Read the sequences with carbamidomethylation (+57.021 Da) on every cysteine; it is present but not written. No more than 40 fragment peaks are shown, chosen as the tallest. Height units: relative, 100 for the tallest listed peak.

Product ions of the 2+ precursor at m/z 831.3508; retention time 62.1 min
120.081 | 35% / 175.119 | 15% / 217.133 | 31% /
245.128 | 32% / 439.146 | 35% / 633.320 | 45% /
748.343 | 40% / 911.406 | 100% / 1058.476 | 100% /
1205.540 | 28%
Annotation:
m/z 175.119: y1
m/z 633.320: y5
m/z 748.343: y6
m/z 911.406: y7
m/z 1058.476: y8
m/z 1205.540: y9
m/z 439.146: b4-H2O
m/z 217.133: int(PF-CO)
m/z 245.128: int(PF)
m/z 120.081: F immonium
Top hit: EDDPFFYDEDTLR (prob. 99%)
Chemical formula: C74H100N16O28; Monoisotopic mass: 1660.6893 Da; Precursor mass error: -1.4 ppm; Share of listed intensity explained: 100%; Cleavages seen: 6 of 12; Source protein: FXYD domain-containing ion transport regulator (FXYD5, A0A3Q1MRT6); Position in protein: 126-138; Taxon: Bos taurus; Measured neutral mass: 1660.687 Da; Residues the ladder does not order: E1-P4, E9-L12

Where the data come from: Sample species: Bos taurus. The study asks how infection with the parasite Theileria annulata changes the protein cargo of extracellular vesicles released by host cells. EV were isolated from a bovine lymphosarcoma cell line (BL20) and the same line infected in vitro with T. annulata (TBL20), with six biological replicates each, and compared by label-free proteomics. Cleaved with trypsin. Mass spectrometer used: Q Exactive.